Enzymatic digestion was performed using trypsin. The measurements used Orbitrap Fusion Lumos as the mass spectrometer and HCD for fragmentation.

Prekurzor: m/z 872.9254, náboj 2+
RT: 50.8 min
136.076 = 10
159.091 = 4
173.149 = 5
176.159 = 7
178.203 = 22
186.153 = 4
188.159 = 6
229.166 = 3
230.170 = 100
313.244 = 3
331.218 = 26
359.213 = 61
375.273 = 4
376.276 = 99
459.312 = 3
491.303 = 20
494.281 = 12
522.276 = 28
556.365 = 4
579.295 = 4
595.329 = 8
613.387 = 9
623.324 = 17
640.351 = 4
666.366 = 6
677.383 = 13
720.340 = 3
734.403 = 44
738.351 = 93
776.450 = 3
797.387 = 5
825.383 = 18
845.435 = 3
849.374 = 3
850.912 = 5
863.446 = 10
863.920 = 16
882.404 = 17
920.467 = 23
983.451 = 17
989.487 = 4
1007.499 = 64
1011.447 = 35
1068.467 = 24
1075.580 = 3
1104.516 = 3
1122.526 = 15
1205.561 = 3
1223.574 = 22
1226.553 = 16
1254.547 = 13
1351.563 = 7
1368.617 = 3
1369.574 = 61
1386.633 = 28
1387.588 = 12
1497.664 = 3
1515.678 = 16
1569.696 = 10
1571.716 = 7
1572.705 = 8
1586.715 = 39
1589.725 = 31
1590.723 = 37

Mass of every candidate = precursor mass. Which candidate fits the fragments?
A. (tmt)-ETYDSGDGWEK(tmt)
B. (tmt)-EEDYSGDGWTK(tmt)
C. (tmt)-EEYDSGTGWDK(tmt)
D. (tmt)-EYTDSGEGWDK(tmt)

It's D: (tmt)-EYTDSGEGWDK(tmt).

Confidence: 0.99
Fragment assignments: Y immonium (136.076) | W immonium (159.091) | whole tag (230.170) | a1 (331.218) | b1 (359.213) | y1 (376.276) | y2 (491.303) | a2 (494.281) | b2 (522.276) | a3 (595.329) | b3 (623.324) | y3 (677.383) | b4-18 (720.340) | y4 (734.403) | b4 (738.351) | a5 (797.387) | b5 (825.383) | y5-18 (845.435) | y5 (863.446) | precursor-18^2 (863.920) | b6 (882.404) | y6 (920.467) | a7 (983.451) | y7-18 (989.487) | y7 (1007.499) | b7 (1011.447) | b8 (1068.467) | y8-18 (1104.516) | y8 (1122.526) | y9-18 (1205.561) | y9 (1223.574) | a9 (1226.553) | b9 (1254.547) | b10-18 (1351.563) | y10-18 (1368.617) | b10 (1369.574) | y10 (1386.633)